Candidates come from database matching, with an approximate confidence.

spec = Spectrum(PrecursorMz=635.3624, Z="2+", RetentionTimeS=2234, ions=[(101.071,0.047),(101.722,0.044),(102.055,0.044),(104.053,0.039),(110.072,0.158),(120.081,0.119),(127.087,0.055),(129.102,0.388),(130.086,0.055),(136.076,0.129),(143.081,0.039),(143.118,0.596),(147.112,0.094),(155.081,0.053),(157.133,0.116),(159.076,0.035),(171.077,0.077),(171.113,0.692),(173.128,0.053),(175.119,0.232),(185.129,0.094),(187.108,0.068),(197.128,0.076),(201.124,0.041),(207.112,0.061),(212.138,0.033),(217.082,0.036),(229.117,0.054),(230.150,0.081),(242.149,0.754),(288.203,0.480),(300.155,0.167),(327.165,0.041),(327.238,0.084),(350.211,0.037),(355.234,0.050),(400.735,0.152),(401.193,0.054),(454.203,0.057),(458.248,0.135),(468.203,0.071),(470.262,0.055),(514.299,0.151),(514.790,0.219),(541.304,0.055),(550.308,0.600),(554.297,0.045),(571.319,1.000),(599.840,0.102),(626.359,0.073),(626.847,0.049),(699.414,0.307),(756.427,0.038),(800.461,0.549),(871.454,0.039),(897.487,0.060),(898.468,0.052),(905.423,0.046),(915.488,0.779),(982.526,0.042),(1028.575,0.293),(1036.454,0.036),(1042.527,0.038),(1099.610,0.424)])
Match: AVALDTKGPEIR
Certainty: 99%
Modifications: none; Matched intensity: 70%; Taxon: Homo sapiens; Neutral mass: 1268.710 Da; Peptide ends: one end was not made by the enzyme; Order taken from the database: T6-G8, P9-E10
Explained peaks: 102.06: imm E; 127.09: internal GP-CO; 143.12: a2; 155.08: internal GP; 157.13: internal AL-CO; 171.11: b2; 175.12: y1; 185.13: internal AL; 201.12: internal LD-CO; 212.14: internal TK-H2O; 217.08: internal DT; 229.12: internal LD; 230.15: internal TK; 242.15: b3; 288.20: y2; 300.16: internal ALD; 327.24: a4; 355.23: b4; 400.74: y7++; 458.25: y8++; 470.26: b5; 514.30: y4; 514.79: y9++; 541.30: y10-H2O++; 550.31: y10++; 554.30: y5-NH3; 599.84: y11++; 626.36: prec-H2O++; 626.85: prec-NH3++; 756.43: b8; 800.46: y7; 897.49: y8-H2O; 898.47: y8-NH3; 915.49: y8; 982.53: b10; 1028.58: y9; 1099.61: y10

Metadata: The analysed material came from Homo sapiens. Sample details: material: healthy skin; clinical group: healthy volunteer. The proteins underwent trypsin digestion. Instrument = Q Exactive; fragmentation = HCD.